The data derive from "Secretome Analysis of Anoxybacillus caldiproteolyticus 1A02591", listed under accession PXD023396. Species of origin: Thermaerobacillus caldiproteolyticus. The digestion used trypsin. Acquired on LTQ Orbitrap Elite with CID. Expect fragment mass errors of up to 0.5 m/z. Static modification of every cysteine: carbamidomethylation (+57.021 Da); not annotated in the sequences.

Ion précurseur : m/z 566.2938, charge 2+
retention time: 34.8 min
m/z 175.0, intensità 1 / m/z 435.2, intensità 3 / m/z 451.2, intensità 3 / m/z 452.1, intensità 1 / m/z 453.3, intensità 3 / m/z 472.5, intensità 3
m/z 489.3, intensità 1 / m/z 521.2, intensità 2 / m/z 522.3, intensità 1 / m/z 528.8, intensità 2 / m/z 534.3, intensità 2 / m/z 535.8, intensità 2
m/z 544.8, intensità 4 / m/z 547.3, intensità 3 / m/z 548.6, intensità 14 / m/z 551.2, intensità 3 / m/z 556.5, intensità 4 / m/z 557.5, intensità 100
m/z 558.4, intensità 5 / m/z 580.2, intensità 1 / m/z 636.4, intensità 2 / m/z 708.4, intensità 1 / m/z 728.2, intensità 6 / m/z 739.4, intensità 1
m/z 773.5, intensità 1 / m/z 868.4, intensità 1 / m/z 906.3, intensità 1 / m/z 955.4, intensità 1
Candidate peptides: {"QTEHFGITAK": "probable"}
PTMs: none
Molecular formula: C50H78N14O16
Calculated monoisotopic mass: 1130.5720 Da
Error: +0.9 ppm
Cleavages seen: 0 of 9
Protein match: Polyamine aminopropyltransferase (speE, A0A7W0BXX1)
Location: 9-18
Species: Thermaerobacillus caldiproteolyticus
Order taken from the database: Q1-K10
Labelled peaks:
m/z 472.5: y5-NH3
m/z 557.5: precursor-H2O++